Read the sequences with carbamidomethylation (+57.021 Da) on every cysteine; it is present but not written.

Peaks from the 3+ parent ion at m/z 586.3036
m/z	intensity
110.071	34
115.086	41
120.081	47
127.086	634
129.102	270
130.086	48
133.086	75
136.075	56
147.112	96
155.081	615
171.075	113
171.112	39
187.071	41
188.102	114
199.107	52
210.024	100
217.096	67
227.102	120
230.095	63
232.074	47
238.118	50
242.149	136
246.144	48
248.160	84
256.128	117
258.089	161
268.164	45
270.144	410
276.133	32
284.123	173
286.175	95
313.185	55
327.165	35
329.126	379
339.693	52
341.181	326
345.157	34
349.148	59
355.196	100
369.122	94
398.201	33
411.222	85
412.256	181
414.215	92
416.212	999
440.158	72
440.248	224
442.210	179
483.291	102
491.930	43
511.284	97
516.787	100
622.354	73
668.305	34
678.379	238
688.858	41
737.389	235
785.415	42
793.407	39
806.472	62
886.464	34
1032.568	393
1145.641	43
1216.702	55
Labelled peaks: 127.086 (a2), 155.081 (b2), 1032.568 (y9), 329.126 (internal-PCA), 129.102 (y1-H2O), 678.379 (y6), 737.389 (y13^2+), 442.210 (internal-PCAL), 284.123 (b3), 256.128 (a3), 355.196 (internal-PEK), 516.787 (y9^2+), 147.112 (y1), 411.222 (y3), 248.160 (y2), 622.354 (internal-PEKPAV), 806.472 (y7), 136.075 (imm Y), 339.693 (y6^2+), 130.086 (y1-NH3), 268.164 (internal-PAV), 491.930 (y13^3+), 1145.641 (y10), 688.858 (y12^2+), 345.157 (internal-CAL), 668.305 (internal-PEPCAL)
First choice: GPEPCALPEKPAVYTK
Match probability: 99%
Molecular formula: C79H125N19O24S | Calculated monoisotopic mass: 1755.8866 Da | Precursor error: +1.4 ppm | Protein match: Kallikrein-2 (KLK2, P20151) | Organism: Homo sapiens

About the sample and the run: This sample is of Homo sapiens origin. Ions fragmented via HCD.